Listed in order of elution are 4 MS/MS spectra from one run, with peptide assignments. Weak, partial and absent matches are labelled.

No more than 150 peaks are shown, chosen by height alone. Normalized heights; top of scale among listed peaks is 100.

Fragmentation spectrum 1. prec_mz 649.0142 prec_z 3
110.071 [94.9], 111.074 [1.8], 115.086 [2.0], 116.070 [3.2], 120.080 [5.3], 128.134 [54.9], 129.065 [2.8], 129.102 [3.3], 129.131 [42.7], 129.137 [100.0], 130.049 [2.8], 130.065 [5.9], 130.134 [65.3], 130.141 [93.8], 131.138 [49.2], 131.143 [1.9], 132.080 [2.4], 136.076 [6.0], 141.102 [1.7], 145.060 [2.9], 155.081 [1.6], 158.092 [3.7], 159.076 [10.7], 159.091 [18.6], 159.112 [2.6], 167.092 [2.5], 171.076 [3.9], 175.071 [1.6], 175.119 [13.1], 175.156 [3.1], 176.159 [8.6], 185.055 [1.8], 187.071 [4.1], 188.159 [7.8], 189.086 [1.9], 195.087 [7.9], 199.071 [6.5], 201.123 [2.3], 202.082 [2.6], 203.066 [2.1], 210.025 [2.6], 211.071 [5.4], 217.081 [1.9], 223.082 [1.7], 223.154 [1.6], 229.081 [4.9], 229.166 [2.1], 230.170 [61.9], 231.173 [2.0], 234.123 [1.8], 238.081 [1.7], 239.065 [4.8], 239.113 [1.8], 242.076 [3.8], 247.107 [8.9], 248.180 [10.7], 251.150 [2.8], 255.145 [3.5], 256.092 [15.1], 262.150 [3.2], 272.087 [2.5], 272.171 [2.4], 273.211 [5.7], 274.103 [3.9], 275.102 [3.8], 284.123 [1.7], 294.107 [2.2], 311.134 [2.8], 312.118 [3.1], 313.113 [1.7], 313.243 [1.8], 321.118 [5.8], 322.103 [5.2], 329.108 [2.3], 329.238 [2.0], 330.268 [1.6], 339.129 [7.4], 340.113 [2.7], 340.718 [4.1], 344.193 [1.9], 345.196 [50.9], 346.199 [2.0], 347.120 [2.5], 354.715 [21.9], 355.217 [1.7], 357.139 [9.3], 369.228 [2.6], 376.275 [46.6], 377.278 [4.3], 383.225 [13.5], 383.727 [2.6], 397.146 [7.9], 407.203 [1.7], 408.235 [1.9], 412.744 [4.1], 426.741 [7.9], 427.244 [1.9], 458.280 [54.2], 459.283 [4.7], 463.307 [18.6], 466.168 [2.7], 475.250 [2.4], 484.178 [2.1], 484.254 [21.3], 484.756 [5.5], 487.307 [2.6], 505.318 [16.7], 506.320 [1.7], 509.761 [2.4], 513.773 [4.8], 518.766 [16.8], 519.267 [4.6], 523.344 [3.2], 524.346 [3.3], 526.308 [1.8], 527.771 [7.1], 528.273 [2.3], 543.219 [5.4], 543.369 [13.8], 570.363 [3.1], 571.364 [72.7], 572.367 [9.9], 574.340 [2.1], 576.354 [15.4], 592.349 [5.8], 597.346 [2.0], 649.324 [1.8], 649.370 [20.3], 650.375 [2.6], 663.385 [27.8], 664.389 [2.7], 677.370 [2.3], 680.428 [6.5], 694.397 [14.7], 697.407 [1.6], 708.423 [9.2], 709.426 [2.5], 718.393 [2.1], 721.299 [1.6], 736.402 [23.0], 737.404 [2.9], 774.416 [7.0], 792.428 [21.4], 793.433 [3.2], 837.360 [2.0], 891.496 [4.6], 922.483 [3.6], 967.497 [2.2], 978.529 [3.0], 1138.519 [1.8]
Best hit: [TMT6plex]-N[Deamidated]IIHGSDSVESAEK[TMT6plex] - 99%
PTMs: a TMT 6/10/11-plex tag on the N-terminus, deamidation on N1 and a TMT 6/10/11-plex tag on K14 | Error: +0.1 ppm | Order taken from the database: none
Matched peaks:
mz,ion
110.071,imm H
111.074,imm H M+1
128.134,reporter
129.131,reporter
129.137,reporter
130.134,reporter
130.141,reporter
131.138,reporter
131.143,reporter
145.060,int GS
159.076,int SA
167.092,int HG-28
175.071,int SD-28
185.055,int SD-18
189.086,int ES-28
195.087,int HG
199.071,int ES-18
203.066,int SD
217.081,int ES
223.154,int IH-28
230.170,intact tag
231.173,intact tag M+1
251.150,int IH
345.196,b1
346.199,b1 M+1
347.120,int GSDS
354.715,b4^2+
355.217,b4^2+ M+1
376.275,y1
377.278,y1 M+1
383.225,b5^2+
383.727,b5^2+ M+1
397.146,int HGSD
426.741,b6^2+
427.244,b6^2+ M+1
458.280,b2
459.283,b2 M+1
475.250,b7-18^2+
484.254,b7^2+
484.756,b7^2+ M+1
487.307,y2-18
505.318,y2
506.320,y2 M+1
518.766,b8-18^2+
519.267,b8-18^2+ M+1
527.771,b8^2+
528.273,b8^2+ M+1
543.369,a3
571.364,b3
572.367,b3 M+1
576.354,y3
663.385,y4
664.389,y4 M+1
680.428,a4
708.423,b4
709.426,b4 M+1
774.416,y5-18
792.428,y5
793.433,y5 M+1
891.496,y6
967.497,b7
978.529,y7

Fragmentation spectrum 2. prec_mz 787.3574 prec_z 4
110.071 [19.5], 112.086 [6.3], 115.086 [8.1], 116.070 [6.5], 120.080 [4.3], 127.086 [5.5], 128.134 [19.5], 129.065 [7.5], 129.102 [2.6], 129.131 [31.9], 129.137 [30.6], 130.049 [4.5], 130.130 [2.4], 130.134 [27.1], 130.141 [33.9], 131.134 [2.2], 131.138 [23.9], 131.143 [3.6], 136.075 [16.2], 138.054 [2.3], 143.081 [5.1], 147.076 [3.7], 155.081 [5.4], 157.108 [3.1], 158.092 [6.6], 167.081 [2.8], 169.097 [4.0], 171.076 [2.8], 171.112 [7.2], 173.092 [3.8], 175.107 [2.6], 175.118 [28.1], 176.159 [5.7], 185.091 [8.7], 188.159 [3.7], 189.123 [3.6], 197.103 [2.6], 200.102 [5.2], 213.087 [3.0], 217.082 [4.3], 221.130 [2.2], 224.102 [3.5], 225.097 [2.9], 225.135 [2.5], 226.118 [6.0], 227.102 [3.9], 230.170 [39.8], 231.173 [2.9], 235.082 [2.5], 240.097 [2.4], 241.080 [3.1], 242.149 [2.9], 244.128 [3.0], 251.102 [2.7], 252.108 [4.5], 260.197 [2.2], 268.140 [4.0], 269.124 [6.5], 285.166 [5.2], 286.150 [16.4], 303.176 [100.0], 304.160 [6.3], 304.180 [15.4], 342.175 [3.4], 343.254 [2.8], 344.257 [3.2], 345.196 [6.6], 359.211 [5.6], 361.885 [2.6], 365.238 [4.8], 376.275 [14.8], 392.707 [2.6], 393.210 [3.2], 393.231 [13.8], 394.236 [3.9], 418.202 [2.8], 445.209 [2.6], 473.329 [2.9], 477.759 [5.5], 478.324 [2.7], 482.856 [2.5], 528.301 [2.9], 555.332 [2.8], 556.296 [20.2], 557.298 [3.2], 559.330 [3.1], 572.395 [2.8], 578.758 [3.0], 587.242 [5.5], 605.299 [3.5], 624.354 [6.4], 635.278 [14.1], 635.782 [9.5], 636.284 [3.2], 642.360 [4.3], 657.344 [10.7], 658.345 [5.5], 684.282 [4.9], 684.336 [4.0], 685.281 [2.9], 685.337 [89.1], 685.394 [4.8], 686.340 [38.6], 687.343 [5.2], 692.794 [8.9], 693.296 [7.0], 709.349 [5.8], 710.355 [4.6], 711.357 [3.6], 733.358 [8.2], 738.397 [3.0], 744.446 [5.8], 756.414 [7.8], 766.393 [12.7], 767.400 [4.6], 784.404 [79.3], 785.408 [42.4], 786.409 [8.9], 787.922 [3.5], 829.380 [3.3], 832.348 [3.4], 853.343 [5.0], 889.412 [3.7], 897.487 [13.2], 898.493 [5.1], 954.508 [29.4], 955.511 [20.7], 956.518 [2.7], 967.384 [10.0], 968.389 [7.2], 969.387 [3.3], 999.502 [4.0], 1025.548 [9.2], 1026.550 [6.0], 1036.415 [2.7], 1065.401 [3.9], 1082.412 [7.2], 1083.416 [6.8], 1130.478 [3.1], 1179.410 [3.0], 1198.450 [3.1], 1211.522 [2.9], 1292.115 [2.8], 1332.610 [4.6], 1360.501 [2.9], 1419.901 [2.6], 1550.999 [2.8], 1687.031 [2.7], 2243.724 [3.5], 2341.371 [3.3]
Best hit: [TMT6plex]-YYEVLGAAATTDYN[Deamidated]N[Deamidated]NHEGREEDQR - 80%; alternatively [TMT6plex]-YYEVLGAAATTDYNN[Deamidated]NHEGREEDQR as its M+1 isotope - 5%
The extra dalton could be deamidation or an isotope peak.
Matched peaks (best match):
mz,ion
110.071,imm H
112.086,imm R-17
115.086,int AA-28
128.134,reporter
129.065,int GA
129.131,reporter
129.137,reporter
130.130,reporter
130.134,reporter
130.141,reporter
131.134,reporter
131.138,reporter
131.143,reporter
136.075,imm Y
143.081,int AA
155.081,int AT-18
157.108,y1-18
158.092,y1-17
171.112,int LG
173.092,int AT
175.118,y1
200.102,int GAA
217.082,int TD
226.118,int AAT-18
230.170,intact tag
231.173,intact tag M+1
242.149,int LGA
244.128,int AAT
252.108,int NH
285.166,y2-18
286.150,y2-17
303.176,y2
304.180,y2 M+1
365.238,a1
393.231,b1
394.236,b1 M+1
418.202,y3
445.209,y7^2+
528.301,a2
556.296,b2
557.298,b2 M+1
635.278,y10^2+
635.782,y10^2+ M+1
636.284,y10^2+ M+2
657.344,a3
658.345,a3 M+1
684.282,y17^3+
685.337,b3
686.340,b3 M+1
687.343,b3 M+2
692.794,y11^2+
693.296,y11^2+ M+1
756.414,a4
766.393,b4-18
767.400,b4-18 M+1
784.404,b4
785.408,b4 M+1
786.409,b4 M+2
889.412,y7
897.487,b5
898.493,b5 M+1
954.508,b6
955.511,b6 M+1
956.518,b6 M+2
1025.548,b7
1026.550,b7 M+1

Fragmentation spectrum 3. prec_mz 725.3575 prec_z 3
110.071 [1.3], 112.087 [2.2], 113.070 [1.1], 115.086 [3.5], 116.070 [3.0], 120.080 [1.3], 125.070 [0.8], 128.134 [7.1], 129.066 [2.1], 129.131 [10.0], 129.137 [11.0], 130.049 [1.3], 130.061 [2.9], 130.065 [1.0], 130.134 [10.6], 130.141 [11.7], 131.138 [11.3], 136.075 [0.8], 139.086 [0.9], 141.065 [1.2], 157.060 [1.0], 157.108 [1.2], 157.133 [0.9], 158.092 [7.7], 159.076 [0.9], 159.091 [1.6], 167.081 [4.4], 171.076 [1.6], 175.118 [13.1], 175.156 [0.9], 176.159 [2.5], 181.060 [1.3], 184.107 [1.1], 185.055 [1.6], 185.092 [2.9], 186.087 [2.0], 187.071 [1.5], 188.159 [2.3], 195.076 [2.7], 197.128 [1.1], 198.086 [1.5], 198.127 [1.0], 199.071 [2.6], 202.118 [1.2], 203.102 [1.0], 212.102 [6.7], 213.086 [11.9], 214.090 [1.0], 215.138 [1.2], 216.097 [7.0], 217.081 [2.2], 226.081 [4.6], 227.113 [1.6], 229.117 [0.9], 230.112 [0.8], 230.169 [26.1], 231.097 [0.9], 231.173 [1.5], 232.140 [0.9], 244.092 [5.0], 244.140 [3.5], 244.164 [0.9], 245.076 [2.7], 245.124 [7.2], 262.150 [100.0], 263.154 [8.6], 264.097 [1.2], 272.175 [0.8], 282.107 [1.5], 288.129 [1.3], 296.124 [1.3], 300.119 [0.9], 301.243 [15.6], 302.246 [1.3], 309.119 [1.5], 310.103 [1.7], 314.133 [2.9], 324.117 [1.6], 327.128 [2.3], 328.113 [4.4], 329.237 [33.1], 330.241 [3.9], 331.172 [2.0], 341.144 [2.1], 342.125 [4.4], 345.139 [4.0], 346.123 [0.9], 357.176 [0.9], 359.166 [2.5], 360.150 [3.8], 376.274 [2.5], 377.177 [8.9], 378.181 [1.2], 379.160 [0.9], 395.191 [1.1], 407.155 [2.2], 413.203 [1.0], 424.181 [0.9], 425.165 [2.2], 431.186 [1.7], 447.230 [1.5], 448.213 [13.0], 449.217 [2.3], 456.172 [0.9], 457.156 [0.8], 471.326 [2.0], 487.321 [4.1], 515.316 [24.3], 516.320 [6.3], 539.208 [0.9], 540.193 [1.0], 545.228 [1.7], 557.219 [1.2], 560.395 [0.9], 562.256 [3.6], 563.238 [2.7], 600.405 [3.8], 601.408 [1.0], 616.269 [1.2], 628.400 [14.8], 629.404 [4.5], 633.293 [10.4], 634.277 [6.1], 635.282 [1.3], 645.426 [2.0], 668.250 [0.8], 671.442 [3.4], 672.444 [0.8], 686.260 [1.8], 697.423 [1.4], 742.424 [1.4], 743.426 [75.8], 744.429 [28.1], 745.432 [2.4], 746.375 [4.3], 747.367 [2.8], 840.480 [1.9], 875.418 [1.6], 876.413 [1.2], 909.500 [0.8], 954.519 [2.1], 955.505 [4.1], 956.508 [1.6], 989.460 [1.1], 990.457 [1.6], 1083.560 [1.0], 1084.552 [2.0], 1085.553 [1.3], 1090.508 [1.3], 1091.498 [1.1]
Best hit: [TMT6plex]-VWLDPN[Deamidated]ETNEIANAN[Deamidated]SR - 90%; alternatively [TMT6plex]-VWLDPNETN[Deamidated]EIANAN[Deamidated]SR - 5%
The peaks do not settle the modification site.
PTMs: a TMT 6/10/11-plex tag on the N-terminus, deamidation on N6 and deamidation on N15 | Error: +0.8 ppm | Order taken from the database: none
Matched peaks (best match):
mz,ion
112.087,imm R-17
128.134,reporter
129.131,reporter
129.137,reporter
130.134,reporter
130.141,reporter
131.138,reporter
157.108,y1-18
158.092,y1-17
159.076,int AN[Deamidated]-28
159.091,imm W
175.118,y1
185.092,int DP-28
186.087,int AN
187.071,int AN[Deamidated]
203.102,int ET-28
213.086,int DP
214.090,int DP M+1
216.097,y4-17^2+
217.081,int N[Deamidated]E-28
226.081,int NE-18
229.117,int LD
230.169,intact tag
231.097,int ET
231.173,intact tag M+1
244.092,int NE
244.140,y2-18
245.076,int N[Deamidated]E
245.124,y2-17
262.150,y2
263.154,y2 M+1
301.243,a1
302.246,a1 M+1
327.128,int ETN-18
328.113,int DPN[Deamidated]
329.237,b1
330.241,b1 M+1
345.139,int ETN
346.123,int N[Deamidated]ET
357.176,int NEI
359.166,y3-18
360.150,y3-17
377.177,y3
378.181,y3 M+1
431.186,y4-17
448.213,y4
449.217,y4 M+1
457.156,int DPN[Deamidated]E
487.321,a2
515.316,b2
516.320,b2 M+1
545.228,y5-17
557.219,int PN[Deamidated]ETN
562.256,y5
600.405,a3
601.408,a3 M+1
616.269,y6-17
628.400,b3
629.404,b3 M+1
633.293,y6
686.260,int PN[Deamidated]ETNE
743.426,b4
744.429,b4 M+1
745.432,b4 M+2
746.375,y7
840.480,b5
875.418,y8
876.413,y8 M+1
955.505,b6
956.508,b6 M+1
989.460,y9
1084.552,b7
1085.553,b7 M+1
1090.508,y10

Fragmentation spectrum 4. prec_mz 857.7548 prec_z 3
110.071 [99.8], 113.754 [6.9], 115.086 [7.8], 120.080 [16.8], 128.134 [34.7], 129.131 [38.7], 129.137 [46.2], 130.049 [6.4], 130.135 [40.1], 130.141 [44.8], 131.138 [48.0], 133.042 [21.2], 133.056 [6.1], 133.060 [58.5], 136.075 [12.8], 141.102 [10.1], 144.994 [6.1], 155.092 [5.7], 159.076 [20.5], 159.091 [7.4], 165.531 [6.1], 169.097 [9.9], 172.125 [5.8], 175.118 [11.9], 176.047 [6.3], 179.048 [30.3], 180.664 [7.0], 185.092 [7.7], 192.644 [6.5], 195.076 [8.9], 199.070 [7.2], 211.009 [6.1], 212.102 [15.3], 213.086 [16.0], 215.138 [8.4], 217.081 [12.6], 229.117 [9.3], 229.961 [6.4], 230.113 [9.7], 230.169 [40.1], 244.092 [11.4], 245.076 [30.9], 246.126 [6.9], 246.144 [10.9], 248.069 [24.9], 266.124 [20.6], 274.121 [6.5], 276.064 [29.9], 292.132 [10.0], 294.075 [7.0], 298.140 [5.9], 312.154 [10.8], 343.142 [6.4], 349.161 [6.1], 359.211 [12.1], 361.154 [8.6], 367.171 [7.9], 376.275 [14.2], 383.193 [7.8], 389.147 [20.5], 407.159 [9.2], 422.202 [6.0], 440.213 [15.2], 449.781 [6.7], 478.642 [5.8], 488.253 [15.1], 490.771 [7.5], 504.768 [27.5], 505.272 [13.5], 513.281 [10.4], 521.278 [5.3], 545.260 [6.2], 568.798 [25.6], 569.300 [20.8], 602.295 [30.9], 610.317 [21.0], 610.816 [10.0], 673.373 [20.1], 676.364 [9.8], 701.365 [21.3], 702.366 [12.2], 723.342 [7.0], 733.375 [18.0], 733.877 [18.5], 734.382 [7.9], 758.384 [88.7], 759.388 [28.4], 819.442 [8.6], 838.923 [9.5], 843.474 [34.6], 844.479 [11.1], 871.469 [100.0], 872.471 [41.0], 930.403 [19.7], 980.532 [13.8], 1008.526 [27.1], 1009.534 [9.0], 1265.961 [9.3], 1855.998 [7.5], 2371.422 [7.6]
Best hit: [TMT6plex]-EENVGLHQTLDQTLN[Deamidated]ELN[Deamidated]C[Carbamidomethyl]I - 75%; alternatively [TMT6plex]-EENVGLHQTLDQ[Deamidated]TLNELN[Deamidated]C[Carbamidomethyl]I - 10%; alternatively [TMT6plex]-EENVGLHQTLDQTLNELN[Deamidated]C[Carbamidomethyl]I as its M+1 isotope - 10%
Matched peaks (best match):
mz,ion
110.071,imm H
128.134,reporter
129.131,reporter
129.137,reporter
130.135,reporter
130.141,reporter
131.138,reporter
133.042,imm C(cam)
230.169,intact tag
274.121,y2-18
292.132,y2
349.161,int HQT-18
359.211,b1
367.171,int HQT
389.147,y3-18
407.159,y3
488.253,b2
504.768,b7^2+
505.272,b7^2+ M+1
568.798,b8^2+
569.300,b8^2+ M+1
602.295,b3
610.317,b9-18^2+
610.816,b9-18^2+ M+1
673.373,a4
701.365,b4
702.366,b4 M+1
733.375,b11^2+
733.877,b11^2+ M+1
734.382,b11^2+ M+2
758.384,b5
759.388,b5 M+1
838.923,b13-18^2+
843.474,a6
844.479,a6 M+1
871.469,b6
872.471,b6 M+1
980.532,a7
1008.526,b7
1009.534,b7 M+1

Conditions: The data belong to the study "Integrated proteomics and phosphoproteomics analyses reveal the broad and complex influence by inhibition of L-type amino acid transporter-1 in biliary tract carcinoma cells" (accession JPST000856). Taxon: Homo sapiens. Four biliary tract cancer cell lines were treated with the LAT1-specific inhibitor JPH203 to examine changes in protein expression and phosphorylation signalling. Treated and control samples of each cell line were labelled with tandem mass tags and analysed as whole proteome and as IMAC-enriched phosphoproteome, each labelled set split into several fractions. enzyme=trypsin. Data acquired on Q Exactive.